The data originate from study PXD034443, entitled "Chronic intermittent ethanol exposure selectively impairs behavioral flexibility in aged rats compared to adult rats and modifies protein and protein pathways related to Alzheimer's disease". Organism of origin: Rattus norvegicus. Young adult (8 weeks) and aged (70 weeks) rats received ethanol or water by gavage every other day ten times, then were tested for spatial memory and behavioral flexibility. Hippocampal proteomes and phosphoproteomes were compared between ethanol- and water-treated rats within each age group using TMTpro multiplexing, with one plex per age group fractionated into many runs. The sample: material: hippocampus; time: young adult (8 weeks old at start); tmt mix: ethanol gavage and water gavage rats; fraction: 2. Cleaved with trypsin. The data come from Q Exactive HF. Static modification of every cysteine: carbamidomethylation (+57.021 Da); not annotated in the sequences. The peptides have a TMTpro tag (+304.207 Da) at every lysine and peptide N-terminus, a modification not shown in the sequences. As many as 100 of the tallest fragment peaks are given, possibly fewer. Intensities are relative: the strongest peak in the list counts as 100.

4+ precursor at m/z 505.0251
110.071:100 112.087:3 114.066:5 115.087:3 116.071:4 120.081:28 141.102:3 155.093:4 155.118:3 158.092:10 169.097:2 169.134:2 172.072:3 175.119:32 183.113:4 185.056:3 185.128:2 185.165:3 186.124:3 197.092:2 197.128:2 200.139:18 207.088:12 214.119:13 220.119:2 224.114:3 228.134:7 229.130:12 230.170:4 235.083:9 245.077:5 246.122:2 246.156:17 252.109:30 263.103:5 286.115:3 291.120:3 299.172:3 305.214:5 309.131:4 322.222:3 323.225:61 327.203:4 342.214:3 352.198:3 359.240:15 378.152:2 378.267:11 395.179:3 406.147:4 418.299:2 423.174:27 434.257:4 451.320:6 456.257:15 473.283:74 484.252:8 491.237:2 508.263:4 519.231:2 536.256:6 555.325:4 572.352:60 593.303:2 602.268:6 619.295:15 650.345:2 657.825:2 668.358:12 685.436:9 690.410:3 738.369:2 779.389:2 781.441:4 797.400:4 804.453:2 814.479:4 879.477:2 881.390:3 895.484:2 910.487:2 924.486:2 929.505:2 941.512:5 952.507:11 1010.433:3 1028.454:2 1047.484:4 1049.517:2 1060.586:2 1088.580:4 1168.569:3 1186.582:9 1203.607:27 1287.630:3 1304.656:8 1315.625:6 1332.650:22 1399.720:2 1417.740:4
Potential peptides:
1. HNGNITFDEIVNIAR - 99%
Calculated monoisotopic mass: 2016.0713 Da
Matched intensity: 61%
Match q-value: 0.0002
Neutral mass: 2016.071 Da
Order taken from the database: H1-T6
Ion assignments: 175.119 [y1 +R]; 246.156 [y2 +A]; 359.240 [y3 +I]; 473.283 [y4 +N]; 572.352 [y5 +V]; 685.436 [y6 +I]; 814.479 [y7 +E]; 929.505 [y8 +D]; 941.512 [b6]; 1088.580 [b7 +F]; 1203.607 [b8 +D]; 1332.650 [b9 +E]; 158.092 [y1-NH3]; 229.130 [y2-NH3]; 342.214 [y3-NH3]; 456.257 [y4-NH3]; 555.325 [y5-NH3]; 924.486 [b6-NH3]; 1186.582 [b8-NH3]; 593.303 [b8-H2O²⁺]; 1315.625 [b9-NH3]; 657.825 [b9-H2O²⁺]; 1060.586 [a7]; 1304.656 [a9]; 172.072 [internal-NG]; 185.128 [internal-IA]; 186.124 [internal-VN-CO]; 200.139 [internal-NI-CO]; 214.119 [internal-VN]; 228.134 [internal-NI]; 245.077 [internal-DE]; 263.103 [internal-FD]; 286.115 [internal-NGN]; 299.172 [internal-NIA]; 327.203 [internal-IVN]; 110.071 [Imm-H]; 112.087 [Imm-R-NH3]; 120.081 [Imm-F]; 305.214 [intact tag]